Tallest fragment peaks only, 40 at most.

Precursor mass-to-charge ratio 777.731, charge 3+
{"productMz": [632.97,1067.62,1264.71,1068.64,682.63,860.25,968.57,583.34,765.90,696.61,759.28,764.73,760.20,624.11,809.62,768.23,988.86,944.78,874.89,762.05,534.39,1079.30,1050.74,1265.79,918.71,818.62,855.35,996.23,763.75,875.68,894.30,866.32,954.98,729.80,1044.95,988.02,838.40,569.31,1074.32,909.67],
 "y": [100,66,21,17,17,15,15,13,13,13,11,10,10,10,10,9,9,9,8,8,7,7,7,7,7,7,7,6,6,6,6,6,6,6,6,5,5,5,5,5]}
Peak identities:
- 534.39: b10^2+
- 583.34: y5
- 624.11: y11-H2O^2+
- 632.97: y11^2+
- 682.63: y12^2+
- 696.61: y6
- 762.05: b14^2+
- 809.62: y7 or b15-H2O^2+
- 818.62: b15^2+
- 838.40: b8-NH3
- 855.35: b8
- 860.25: y15^2+
- 874.89: b16^2+
- 918.71: b17^2+
- 968.57: b9
- 1067.62: b10
- 1068.64: b10 13C
- 1079.30: b20^2+
- 1264.71: y11
- 1265.79: y11 13C
Call: VADDLVNQLVPDNELLSSYAR - 0.90
Mods: none
Bond coverage: 9 of 20
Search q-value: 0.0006

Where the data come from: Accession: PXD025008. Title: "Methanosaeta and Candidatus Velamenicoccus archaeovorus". Sample details: run type: fraction series; organism: Methanosaeta and Candidatus Velamenicoccus archaeovorus (enrichment culture); material: cells; medium: methanogenic medium with limonene as carbon source; fraction: gel slice 10. Proteins were proteolysed with trypsin. Fragmentation: CID; instrument: LTQ Orbitrap Velos. Low-resolution MS/MS; allow 0.5 m/z on fragment masses.